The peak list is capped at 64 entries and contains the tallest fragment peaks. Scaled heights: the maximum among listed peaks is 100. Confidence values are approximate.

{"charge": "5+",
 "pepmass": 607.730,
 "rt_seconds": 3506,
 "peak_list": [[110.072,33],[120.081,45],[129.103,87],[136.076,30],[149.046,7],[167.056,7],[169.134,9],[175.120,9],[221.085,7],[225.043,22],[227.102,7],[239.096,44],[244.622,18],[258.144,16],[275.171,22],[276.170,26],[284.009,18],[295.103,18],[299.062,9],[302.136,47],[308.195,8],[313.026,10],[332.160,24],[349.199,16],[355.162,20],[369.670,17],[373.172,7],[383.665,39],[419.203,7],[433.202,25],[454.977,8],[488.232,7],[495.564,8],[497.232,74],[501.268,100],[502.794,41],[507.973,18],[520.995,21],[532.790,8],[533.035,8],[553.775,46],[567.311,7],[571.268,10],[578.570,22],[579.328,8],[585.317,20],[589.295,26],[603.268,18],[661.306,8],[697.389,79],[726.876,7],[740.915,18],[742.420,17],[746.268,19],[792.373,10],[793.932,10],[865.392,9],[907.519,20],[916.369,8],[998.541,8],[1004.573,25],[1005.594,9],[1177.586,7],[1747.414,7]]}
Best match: HGVGHDYVQLAFKVFGFKPPIPVPEQK
Conf.: strong
Lower-ranked matches: nothing close
Formula: C146H216N36O35
Calculated monoisotopic mass: 3033.6229 Da
Share of listed intensity explained: 67%
Species: Homo sapiens
Residues the ladder does not order: H1-H5, F12-K13, F15-K18, P20-I21, P22-V23, P24-E25, Q26-K27
Peak labels:
- y4, 501.268
- y1-H2O, 129.103
- y6, 697.389
- b9++, 497.232
- b6++, 302.136
- b10++, 553.775
- imm. F, 120.081
- y9++, 502.794
- b7++, 383.665
- imm. H, 110.072
- imm. Y, 136.076
- internal FK, 276.170
- b11++, 589.295
- b8++, 433.202
- y9, 1004.573
- y2, 275.171
- internal PEQ, 355.162
- y8, 907.519
- b5++, 244.622
- b6, 603.268
- y13++, 742.420
- y6++, 349.199
- y2-NH3, 258.144
- b8, 865.392
- internal PPI, 308.195
- b13++, 726.876
- internal PE, 227.102
- b11, 1177.586
- b5, 488.232

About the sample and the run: The sample analysed here came from Homo sapiens. Fragmented by HCD.